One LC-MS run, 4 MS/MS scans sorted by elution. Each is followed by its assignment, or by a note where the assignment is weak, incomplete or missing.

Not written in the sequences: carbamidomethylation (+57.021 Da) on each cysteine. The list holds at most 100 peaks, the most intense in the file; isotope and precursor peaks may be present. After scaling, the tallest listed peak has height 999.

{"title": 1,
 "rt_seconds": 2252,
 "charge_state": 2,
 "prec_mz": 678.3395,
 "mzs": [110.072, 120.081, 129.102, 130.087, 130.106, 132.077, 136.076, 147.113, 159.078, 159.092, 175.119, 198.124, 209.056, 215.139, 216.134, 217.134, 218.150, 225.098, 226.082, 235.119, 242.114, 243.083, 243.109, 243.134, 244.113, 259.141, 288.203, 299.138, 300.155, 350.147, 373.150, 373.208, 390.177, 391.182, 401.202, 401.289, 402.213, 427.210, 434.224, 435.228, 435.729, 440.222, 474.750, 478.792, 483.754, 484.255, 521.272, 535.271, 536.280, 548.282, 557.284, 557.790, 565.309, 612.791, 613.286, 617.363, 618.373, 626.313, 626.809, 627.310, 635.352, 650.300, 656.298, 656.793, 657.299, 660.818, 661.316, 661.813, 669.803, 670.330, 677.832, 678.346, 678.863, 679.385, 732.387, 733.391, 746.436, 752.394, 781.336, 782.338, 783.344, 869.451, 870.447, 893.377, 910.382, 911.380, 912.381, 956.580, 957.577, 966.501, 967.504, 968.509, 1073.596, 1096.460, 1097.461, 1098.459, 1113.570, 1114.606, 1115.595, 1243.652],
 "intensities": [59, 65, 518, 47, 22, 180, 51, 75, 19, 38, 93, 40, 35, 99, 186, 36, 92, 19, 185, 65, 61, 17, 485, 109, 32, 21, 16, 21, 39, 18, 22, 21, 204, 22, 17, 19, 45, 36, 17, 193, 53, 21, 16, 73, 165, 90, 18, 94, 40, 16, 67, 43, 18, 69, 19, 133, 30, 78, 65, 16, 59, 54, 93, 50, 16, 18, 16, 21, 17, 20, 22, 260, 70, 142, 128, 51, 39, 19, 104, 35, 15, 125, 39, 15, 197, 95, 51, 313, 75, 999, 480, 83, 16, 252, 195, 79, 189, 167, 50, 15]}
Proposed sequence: NQFPHDSEIIR (confident, 99%)
Error: +1.1 ppm
Intensity explained: 46%
Precursor neutral mass: 1354.664 Da
Fragment matches:
- 110.072: imm(H)
- 120.081: imm(F)
- 175.119: y1
- 225.098: b2-H2O
- 226.082: b2-NH3
- 235.119: int. PH
- 243.109: b2
- 244.113: b2 13C
- 288.203: y2
- 350.147: int. PHD
- 373.150: b3-NH3
- 390.177: b3
- 391.182: b3 13C
- 401.289: y3
- 435.228: y7 2+
- 435.729: y7 2+ 13C
- 474.750: y8-H2O 2+
- 483.754: y8 2+
- 484.255: y8 2+ 13C
- 548.282: y9-H2O 2+
- 557.284: y9 2+
- 557.790: y9 2+ 13C
- 617.363: y5
- 732.387: y6
- 733.391: y6 13C
- 869.451: y7
- 870.447: y7 13C
- 966.501: y8
- 967.504: y8 13C
- 968.509: y8 13C2
- 1113.570: y9
Apparently also in the isolation window: IEGTPLETIQKK (2+), giving y1 147.113, b2 243.134, b3 300.155, b4 401.202, y6 746.436, y8 956.580

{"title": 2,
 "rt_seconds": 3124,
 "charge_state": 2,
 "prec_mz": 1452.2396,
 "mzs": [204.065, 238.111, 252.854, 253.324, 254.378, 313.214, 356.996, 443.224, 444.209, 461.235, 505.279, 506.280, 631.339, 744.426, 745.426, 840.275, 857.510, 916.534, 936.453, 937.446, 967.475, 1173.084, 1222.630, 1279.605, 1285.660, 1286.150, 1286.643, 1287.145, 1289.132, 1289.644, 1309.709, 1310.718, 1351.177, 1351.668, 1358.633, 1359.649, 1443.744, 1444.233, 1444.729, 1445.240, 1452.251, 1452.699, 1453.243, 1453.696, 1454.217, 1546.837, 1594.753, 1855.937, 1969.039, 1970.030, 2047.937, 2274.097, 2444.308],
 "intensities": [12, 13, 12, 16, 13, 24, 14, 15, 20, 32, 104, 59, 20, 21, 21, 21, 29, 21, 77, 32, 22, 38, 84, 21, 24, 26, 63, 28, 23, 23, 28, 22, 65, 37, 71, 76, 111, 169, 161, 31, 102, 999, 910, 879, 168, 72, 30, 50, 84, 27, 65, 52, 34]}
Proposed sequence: VVEINHEDLGHDHVSHLDILAVQEGK (probable, 90%)
Error: +2.5 ppm
Intensity explained: 7%
Precursor neutral mass: 2902.465 Da
Fragment matches:
- 443.224: y4-H2O
- 444.209: y4-NH3
- 461.235: y4
- 631.339: y6
- 744.426: y7
- 857.510: y8
- 936.453: b8
- 1309.709: y12
- 1310.718: y12 13C
- 1358.633: b12
- 1594.753: b14

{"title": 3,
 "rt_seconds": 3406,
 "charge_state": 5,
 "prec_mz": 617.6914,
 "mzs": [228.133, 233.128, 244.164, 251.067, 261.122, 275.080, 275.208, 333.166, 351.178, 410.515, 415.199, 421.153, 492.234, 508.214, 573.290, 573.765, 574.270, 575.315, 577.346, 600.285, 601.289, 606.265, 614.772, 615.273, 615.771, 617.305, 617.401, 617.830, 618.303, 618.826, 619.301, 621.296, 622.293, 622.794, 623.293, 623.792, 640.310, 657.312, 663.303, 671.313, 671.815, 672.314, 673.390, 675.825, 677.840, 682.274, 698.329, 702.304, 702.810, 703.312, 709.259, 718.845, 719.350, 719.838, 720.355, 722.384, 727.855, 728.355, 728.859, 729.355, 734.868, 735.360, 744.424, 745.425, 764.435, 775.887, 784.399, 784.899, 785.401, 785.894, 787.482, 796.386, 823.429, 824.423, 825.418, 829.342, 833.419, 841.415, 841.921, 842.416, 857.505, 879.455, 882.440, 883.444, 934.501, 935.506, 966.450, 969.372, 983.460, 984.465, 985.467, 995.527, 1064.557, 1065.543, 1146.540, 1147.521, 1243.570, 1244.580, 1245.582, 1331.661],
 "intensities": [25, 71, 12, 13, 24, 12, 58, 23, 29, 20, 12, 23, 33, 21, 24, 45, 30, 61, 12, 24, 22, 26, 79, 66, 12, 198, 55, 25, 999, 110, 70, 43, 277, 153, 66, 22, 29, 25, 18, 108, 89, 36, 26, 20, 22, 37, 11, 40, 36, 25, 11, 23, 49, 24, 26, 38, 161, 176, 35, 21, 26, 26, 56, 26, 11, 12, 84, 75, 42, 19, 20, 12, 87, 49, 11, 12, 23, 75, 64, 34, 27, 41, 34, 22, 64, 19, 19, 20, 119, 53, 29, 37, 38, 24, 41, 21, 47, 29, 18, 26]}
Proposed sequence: NVHSEDFENRILLNCPYCTFNADKK (confident, 99%)
Error: -0.8 ppm
Intensity explained: 53%
Precursor neutral mass: 3083.421 Da
Fragment matches:
- 228.133: int. LN
- 233.128: int. PY-CO
- 261.122: int. PY
- 275.080: int. NC
- 275.208: y2
- 333.166: b3-H2O
- 351.178: b3
- 415.199: y10 3+
- 421.153: int. CPY
- 492.234: y8 2+
- 573.765: y9 2+
- 574.270: y9 2+ 13C
- 575.315: y5
- 606.265: b10-NH3 2+
- 614.772: b10 2+
- 615.273: b10 2+ 13C
- 615.771: b10 2+ 13C2
- 622.293: y10 2+
- 622.794: y10 2+ 13C
- 623.293: y10 2+ 13C2
- 623.792: y10 2+ 13C3
- 671.313: b11 2+
- 671.815: b11 2+ 13C
- 672.314: b11 2+ 13C2
- 682.274: b6
- 702.304: y11 2+
- 702.810: y11 2+ 13C
- 703.312: y11 2+ 13C2
- 718.845: b12-H2O 2+
- 719.350: b12-NH3 2+
- 722.384: y6
- 727.855: b12 2+
- 728.355: b12 2+ 13C
- 728.859: b12 2+ 13C2
- 729.355: b12 2+ 13C3
- 775.887: b13-NH3 2+
- 784.399: b13 2+
- 784.899: b13 2+ 13C
- 785.401: b13 2+ 13C2
- 823.429: y7
- 829.342: b7
- 841.415: b14 2+
- 841.921: b14 2+ 13C
- 842.416: b14 2+ 13C2
- 966.450: y8-NH3
- 983.460: y8
- 984.465: y8 13C
- 985.467: y8 13C2
- 1146.540: y9
- 1243.570: y10
- 1244.580: y10 13C
- 1245.582: y10 13C2

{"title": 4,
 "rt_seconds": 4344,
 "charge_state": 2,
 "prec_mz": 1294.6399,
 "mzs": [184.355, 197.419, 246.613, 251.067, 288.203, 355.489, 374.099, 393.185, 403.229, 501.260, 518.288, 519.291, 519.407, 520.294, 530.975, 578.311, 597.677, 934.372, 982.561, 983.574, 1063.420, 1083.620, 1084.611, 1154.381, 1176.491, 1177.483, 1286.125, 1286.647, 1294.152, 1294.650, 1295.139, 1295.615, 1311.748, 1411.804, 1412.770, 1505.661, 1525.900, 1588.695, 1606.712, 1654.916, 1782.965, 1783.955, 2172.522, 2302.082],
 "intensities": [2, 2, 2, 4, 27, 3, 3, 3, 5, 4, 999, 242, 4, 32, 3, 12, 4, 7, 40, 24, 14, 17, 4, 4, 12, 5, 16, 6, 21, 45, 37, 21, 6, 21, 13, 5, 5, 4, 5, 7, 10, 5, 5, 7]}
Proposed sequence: NFYNEHEEITNLTPQQLIDLR via the M+1 peak (possible, 50%); alternatively NFYNEHEEITN[Deamidated]LTPQQLIDLR (possible, 40%)
The extra dalton could be deamidation or an isotope peak.
Precursor neutral mass: 2587.265 Da (M+1 peak)
Fragment matches for the leading candidate:
- 288.203: y2
- 403.229: y3
- 934.372: b7
- 982.561: y8
- 1063.420: b8
- 1083.620: y9
- 1176.491: b9
- 1294.152: precursor 2+
- 1294.650: precursor 2+ 13C
- 1411.804: y12
- 1588.695: b13-NH3
- 1782.965: y15
- 1783.955: y15 13C

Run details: Sample: Homo sapiens. The sample: strain: U2OS; treatment: untreated; time: 0 h; extract: His10-SUMO-2 conjugate purification (denaturing). Proteins were proteolysed with trypsin. The spectra were recorded with HCD fragmentation.